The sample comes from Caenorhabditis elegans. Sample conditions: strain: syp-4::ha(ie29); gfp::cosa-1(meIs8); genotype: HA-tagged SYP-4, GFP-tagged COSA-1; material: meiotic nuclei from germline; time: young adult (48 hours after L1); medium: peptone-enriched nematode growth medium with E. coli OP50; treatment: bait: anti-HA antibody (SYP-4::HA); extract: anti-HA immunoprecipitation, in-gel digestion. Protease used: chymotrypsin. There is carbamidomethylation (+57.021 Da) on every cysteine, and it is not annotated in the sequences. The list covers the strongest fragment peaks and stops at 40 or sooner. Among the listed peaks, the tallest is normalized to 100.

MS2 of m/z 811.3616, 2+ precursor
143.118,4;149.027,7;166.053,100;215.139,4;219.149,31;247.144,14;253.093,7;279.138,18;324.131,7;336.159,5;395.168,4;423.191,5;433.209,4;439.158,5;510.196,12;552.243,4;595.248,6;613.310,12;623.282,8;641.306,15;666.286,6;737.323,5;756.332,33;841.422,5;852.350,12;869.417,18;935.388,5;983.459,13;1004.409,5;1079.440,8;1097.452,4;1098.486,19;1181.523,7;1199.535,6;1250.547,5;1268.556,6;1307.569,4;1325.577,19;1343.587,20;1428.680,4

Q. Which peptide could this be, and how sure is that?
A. FVADAHDLNDTSGIM[+15.9949] (confidence 99%)

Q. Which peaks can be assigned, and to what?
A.
| m/z | ion |
|---|---|
| 166.053 | y1 |
| 215.139 | y2-64 |
| 219.149 | a2 |
| 247.144 | b2 |
| 253.093 | internal HD |
| 279.138 | y2 |
| 324.131 | internal DAH |
| 336.159 | y3 |
| 395.168 | internal ADAH |
| 423.191 | y4 |
| 433.209 | b4 |
| 439.158 | internal DAHD |
| 613.310 | a6 |
| 641.306 | b6 |
| 756.332 | b7 |
| 841.422 | a8 |
| 869.417 | b8 |
| 983.459 | b9 |
| 1098.486 | b10 |
| 1181.523 | b11-18 |
| 1199.535 | b11 |
| 1268.556 | b12-18 |
| 1325.577 | b13-18 |
| 1343.587 | b13 |

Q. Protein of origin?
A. Cytochrome b-c1 complex subunit 1, mitochondrial (ucr-1, P98080), residues 346 to 360.